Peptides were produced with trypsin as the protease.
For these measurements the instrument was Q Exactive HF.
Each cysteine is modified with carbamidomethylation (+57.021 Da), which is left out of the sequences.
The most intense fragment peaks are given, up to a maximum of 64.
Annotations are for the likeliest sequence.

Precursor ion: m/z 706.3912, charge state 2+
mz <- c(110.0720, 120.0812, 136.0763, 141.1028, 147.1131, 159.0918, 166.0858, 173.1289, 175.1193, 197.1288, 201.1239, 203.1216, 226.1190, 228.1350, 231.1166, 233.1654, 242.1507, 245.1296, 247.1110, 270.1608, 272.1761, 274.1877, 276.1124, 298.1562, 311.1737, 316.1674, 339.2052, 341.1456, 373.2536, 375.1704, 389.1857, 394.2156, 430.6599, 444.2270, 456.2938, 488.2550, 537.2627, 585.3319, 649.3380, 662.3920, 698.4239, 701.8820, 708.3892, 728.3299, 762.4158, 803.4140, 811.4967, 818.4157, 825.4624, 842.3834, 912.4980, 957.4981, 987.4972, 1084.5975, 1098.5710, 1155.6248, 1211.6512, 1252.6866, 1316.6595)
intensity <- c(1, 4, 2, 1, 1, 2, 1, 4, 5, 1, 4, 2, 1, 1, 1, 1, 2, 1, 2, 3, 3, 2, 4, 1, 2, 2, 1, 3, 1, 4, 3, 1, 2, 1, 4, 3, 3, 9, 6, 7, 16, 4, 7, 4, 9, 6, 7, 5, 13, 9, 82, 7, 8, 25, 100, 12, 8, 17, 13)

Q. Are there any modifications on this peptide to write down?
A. No, none.

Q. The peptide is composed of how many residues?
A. Peptide length = 11 residues.

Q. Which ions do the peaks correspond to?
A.
m/z 175.1193: y1
m/z 274.1877: y2
m/z 662.3920: y5
m/z 825.4624: y6
m/z 912.4980: y7
m/z 1098.5710: y8
m/z 1211.6512: y9
m/z 201.1239: b2
m/z 173.1289: a2
m/z 242.1507: internal-QI
m/z 120.0812: Imm-F
m/z 136.0763: Imm-Y
m/z 159.0918: Imm-W

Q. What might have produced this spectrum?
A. SLIWSYFQIVR
Certainty: firm

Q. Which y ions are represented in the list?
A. y1, y2, y5, y6, y7, y8 and y9.

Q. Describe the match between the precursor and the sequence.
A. The expected m/z is 706.3903, making the error +1.3 ppm.

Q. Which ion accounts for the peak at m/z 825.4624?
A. Assignment for m/z 825.4624: y6, i.e. the last 6 residues (YFQIVR), charge 1+.

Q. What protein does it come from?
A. Dynamin-like protein, putative (BN1205_109310, A0A0F7V6G7, Toxoplasma gondii), residues 727 to 737 (not unique: other genes encoding it, 1).